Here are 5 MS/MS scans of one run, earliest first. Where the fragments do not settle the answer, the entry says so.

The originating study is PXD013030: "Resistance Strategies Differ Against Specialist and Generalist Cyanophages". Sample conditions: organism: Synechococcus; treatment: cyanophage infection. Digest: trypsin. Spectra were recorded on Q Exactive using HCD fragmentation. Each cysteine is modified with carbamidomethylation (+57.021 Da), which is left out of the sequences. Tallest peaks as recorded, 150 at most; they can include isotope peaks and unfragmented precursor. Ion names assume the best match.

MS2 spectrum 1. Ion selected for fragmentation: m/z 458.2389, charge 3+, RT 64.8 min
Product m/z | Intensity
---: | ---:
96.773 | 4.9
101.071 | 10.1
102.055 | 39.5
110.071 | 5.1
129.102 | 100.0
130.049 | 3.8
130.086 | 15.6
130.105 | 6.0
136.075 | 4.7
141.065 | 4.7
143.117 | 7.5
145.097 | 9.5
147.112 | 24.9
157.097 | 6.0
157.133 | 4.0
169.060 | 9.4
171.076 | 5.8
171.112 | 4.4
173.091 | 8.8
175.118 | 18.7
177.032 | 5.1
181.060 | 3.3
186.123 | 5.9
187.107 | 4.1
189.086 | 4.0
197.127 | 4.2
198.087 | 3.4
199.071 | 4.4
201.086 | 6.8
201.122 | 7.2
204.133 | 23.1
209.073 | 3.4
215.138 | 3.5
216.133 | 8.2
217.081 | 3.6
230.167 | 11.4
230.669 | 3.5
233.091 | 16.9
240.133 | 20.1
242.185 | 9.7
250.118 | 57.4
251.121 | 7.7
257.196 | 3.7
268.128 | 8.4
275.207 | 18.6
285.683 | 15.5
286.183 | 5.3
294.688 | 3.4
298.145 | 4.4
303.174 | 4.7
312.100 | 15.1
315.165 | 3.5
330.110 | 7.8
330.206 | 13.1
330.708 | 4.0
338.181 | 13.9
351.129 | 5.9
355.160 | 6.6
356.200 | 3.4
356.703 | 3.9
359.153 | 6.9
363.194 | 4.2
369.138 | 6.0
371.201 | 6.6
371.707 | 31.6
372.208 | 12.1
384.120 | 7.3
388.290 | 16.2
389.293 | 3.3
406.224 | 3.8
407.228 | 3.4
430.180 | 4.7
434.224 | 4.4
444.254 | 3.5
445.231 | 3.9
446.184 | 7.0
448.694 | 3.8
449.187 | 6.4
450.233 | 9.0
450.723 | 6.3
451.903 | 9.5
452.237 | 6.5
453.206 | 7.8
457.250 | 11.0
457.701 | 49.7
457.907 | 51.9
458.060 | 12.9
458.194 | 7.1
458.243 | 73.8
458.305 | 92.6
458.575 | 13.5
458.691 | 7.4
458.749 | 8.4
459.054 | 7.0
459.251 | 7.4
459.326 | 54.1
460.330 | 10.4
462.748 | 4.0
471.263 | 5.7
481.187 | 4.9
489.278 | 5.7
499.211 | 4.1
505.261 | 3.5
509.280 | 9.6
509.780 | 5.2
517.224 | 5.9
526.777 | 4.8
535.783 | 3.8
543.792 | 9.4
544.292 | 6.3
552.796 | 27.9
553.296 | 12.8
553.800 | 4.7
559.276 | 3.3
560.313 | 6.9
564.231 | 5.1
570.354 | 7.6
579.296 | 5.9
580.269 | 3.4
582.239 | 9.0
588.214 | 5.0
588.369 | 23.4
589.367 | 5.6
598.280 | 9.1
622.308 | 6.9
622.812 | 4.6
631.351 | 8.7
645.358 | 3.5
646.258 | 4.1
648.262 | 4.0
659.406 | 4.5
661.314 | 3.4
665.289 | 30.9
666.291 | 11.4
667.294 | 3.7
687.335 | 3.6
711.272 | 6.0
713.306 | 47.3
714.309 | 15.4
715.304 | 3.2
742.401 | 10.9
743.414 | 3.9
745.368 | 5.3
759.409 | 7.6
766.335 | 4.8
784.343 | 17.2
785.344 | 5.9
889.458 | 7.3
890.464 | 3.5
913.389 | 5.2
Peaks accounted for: no assignments
Ranked matches: unknown

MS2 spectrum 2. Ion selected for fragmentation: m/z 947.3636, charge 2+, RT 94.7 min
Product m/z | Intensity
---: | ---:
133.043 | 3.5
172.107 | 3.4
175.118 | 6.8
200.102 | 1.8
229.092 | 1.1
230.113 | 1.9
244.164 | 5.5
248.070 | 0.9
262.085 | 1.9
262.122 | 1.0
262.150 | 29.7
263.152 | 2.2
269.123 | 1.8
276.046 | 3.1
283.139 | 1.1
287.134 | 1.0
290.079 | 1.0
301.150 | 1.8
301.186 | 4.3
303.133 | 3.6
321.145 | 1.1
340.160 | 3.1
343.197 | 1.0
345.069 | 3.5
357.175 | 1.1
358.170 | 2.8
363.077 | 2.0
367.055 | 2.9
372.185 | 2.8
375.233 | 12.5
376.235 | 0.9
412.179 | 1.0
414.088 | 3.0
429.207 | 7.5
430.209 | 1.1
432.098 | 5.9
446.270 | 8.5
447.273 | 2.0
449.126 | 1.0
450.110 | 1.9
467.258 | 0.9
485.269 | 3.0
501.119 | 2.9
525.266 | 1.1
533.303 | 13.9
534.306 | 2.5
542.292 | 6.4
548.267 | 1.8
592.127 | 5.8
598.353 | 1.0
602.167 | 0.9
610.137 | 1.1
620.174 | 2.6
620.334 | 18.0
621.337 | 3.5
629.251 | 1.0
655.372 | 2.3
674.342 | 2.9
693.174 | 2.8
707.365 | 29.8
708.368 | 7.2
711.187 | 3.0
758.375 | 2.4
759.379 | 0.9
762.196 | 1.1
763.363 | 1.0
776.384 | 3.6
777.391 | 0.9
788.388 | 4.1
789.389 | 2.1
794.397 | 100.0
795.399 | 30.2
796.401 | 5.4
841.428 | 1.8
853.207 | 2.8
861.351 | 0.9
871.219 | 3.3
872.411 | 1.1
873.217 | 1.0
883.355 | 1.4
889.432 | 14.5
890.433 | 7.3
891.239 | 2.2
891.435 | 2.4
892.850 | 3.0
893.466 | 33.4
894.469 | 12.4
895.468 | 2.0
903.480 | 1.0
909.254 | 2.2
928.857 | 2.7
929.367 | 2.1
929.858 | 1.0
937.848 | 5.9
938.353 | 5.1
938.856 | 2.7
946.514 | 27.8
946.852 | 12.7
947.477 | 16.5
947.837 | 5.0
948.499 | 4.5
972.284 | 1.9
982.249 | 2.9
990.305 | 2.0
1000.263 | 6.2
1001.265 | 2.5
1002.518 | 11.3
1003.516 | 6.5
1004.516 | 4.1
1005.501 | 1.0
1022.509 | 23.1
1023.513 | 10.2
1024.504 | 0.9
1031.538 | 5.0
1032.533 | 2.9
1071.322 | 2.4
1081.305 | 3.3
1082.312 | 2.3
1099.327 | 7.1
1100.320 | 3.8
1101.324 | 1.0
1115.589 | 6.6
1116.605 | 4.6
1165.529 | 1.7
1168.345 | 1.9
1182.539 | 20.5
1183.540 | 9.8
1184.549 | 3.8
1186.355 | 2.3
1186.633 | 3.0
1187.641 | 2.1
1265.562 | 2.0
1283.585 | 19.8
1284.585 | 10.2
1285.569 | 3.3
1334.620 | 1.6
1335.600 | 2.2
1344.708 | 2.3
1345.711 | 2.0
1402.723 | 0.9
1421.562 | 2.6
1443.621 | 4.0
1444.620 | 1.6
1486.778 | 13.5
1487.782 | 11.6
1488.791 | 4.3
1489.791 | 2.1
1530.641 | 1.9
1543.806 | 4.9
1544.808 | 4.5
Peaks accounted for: no assignments
Ranked matches: no reliable match

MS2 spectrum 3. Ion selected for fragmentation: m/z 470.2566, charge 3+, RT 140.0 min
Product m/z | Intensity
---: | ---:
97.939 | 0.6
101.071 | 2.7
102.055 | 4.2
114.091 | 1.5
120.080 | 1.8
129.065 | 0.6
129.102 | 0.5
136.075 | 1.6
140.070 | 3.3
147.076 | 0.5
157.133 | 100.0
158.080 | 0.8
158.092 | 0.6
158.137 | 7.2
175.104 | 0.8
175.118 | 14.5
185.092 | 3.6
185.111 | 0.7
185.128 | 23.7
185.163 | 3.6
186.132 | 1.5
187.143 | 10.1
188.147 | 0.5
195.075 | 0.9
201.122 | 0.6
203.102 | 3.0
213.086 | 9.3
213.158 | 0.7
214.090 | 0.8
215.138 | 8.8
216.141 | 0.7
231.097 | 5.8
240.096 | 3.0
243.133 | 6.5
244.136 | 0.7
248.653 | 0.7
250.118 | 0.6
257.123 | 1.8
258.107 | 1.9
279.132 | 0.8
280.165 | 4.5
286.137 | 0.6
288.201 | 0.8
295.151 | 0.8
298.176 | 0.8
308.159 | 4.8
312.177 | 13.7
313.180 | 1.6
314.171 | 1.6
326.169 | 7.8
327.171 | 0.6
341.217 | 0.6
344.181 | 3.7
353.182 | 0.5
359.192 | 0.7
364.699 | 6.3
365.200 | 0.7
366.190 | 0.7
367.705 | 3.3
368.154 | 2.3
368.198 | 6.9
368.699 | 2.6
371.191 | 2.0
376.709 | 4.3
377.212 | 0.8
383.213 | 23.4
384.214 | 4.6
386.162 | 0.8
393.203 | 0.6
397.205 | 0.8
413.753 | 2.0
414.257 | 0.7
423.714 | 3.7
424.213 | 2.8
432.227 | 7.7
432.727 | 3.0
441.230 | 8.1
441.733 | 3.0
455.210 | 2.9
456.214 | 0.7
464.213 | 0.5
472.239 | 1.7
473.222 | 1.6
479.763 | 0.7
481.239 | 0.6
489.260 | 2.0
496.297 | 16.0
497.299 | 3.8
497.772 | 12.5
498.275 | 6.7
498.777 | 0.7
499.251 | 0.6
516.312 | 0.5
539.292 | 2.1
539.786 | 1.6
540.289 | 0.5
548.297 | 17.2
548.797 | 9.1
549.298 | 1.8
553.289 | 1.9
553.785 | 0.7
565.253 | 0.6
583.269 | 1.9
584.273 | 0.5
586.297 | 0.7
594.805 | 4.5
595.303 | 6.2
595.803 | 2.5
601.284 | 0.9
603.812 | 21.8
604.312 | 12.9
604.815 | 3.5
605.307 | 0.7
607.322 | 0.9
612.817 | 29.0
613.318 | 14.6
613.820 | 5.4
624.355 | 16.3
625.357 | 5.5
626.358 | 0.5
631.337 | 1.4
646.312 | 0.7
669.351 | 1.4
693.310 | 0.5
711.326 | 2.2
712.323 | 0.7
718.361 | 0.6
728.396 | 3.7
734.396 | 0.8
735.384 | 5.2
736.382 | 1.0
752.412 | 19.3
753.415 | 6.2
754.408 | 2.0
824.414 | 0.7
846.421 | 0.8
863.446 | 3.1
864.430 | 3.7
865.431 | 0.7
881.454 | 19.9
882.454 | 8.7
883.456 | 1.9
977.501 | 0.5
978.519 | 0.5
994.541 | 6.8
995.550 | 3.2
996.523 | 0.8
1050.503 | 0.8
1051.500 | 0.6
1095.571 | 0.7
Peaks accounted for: no assignments
Ranked matches: no confident match

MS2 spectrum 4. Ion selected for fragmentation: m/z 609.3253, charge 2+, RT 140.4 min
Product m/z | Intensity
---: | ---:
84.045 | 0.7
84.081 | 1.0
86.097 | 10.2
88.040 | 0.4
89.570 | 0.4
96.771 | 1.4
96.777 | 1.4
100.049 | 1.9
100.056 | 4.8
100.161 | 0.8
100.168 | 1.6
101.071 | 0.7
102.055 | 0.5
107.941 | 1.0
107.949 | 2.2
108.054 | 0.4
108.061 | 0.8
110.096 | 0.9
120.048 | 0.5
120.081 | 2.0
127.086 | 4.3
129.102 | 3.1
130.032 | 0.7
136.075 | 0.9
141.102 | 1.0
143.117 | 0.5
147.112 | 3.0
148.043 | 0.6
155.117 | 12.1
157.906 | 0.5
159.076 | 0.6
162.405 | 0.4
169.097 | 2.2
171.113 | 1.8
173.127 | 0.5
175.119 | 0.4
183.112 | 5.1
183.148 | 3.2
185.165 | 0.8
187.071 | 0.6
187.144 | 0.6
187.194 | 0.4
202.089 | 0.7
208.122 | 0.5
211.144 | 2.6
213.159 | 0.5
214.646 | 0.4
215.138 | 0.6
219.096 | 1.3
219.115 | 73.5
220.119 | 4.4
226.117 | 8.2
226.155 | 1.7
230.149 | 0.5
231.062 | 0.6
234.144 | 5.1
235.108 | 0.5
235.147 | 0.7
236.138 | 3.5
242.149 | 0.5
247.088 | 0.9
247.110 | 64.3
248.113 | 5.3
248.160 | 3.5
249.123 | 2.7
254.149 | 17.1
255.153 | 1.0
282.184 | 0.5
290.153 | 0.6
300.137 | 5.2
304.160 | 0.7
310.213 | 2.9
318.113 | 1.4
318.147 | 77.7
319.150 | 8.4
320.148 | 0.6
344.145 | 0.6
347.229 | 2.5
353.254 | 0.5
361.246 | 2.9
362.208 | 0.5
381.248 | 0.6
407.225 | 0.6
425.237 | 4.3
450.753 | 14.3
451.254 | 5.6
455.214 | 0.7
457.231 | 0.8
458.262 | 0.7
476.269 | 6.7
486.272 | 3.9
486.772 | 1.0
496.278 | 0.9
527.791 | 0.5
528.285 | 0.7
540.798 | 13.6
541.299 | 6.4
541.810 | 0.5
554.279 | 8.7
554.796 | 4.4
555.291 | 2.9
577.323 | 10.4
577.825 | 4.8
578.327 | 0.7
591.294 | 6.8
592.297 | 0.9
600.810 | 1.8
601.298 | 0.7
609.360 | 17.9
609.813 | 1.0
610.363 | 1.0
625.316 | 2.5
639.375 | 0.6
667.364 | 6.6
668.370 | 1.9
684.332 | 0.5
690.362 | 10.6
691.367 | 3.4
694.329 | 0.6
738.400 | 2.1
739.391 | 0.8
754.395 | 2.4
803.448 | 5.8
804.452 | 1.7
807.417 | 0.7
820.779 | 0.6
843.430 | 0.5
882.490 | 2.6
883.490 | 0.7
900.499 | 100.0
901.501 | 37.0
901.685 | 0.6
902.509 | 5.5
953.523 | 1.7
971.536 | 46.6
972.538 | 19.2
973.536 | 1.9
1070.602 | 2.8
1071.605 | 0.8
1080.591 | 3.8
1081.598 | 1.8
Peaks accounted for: 147.11 -> y1 +K | 234.14 -> y2 +S | 347.23 -> y3 +I | 476.27 -> y4 +E | 591.29 -> y5 +D | 690.36 -> y6 +V | 803.45 -> y7 +I | 900.50 -> y8 +P | 450.75 -> y8(2+) | 318.15 -> b3 +MVS | 528.29 -> b5 +PI | 129.10 -> y1-18 | 458.26 -> y4-18 | 882.49 -> y8-18 | 300.14 -> b3-18 | 290.15 -> a3 | 600.81 -> precursor-17(2+) | 183.15 -> int(PI-28) | 185.17 -> int(IV-28) | 211.14 -> int(PI) | 213.16 -> int(IV) | 310.21 -> int(PIV) | 344.15 -> int(VDE) | 425.24 -> int(PIVD) | 554.28 -> int(PIVDE) | 667.36 -> int(PIVDEI) | 84.05 -> imm E-18 | 84.08 -> imm K-17 | 86.10 -> imm L/I | 88.04 -> imm D | 102.06 -> imm E | 235.15 -> y2 13C | 319.15 -> b3 13C | 451.25 -> y8(2+) 13C | 592.30 -> y5 13C | 668.37 -> int(PIVDEI) 13C | 691.37 -> y6 13C | 804.45 -> y7 13C | 883.49 -> y8-18 13C | 901.50 -> y8 13C | 902.51 -> y8 13C2
Ranked matches:
1. MVSPIVDEISK - 99%

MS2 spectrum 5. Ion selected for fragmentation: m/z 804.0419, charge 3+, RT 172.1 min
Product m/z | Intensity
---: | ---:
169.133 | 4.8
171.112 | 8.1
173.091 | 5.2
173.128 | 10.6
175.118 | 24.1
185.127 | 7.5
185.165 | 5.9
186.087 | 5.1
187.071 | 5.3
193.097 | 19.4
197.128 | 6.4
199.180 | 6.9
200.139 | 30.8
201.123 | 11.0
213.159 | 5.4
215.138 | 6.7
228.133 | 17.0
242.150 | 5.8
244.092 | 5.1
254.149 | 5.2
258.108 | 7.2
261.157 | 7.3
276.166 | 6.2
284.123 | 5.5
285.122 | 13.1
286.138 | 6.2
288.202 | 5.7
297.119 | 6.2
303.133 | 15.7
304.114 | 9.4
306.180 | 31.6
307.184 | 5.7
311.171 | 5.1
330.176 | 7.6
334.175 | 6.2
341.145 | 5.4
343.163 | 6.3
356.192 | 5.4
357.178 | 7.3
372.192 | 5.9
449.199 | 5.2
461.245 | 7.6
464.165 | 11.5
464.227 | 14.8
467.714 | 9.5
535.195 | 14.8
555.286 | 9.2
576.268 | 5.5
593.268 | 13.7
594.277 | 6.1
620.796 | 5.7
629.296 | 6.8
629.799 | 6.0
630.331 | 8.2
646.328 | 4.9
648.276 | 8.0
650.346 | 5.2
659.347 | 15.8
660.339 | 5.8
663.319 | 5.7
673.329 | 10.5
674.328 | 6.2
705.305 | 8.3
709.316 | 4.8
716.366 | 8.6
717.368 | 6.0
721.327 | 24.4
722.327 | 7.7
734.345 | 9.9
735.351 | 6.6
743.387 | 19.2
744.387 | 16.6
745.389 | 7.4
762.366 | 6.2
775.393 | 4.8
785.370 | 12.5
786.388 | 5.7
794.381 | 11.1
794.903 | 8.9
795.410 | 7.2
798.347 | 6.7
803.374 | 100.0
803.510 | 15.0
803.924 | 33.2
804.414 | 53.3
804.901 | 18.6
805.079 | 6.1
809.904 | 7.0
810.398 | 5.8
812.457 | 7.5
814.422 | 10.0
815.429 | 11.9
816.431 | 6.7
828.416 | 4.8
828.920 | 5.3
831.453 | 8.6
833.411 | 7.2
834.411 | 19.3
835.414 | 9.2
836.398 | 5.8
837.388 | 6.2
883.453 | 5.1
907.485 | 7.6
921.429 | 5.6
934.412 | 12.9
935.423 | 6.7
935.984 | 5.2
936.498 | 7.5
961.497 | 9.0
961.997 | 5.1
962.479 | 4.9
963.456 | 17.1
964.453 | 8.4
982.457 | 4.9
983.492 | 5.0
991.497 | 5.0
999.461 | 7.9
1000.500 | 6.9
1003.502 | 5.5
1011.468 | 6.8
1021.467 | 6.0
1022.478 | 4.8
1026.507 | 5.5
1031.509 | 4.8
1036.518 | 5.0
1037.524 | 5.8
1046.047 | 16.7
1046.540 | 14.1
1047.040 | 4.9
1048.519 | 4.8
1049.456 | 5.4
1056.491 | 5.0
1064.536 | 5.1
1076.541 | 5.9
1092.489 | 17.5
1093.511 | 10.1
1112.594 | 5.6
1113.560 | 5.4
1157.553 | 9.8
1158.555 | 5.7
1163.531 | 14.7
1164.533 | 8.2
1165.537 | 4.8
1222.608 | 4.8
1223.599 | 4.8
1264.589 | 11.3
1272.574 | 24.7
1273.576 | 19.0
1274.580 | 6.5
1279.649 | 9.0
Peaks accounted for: no assignments
Ranked matches: unidentified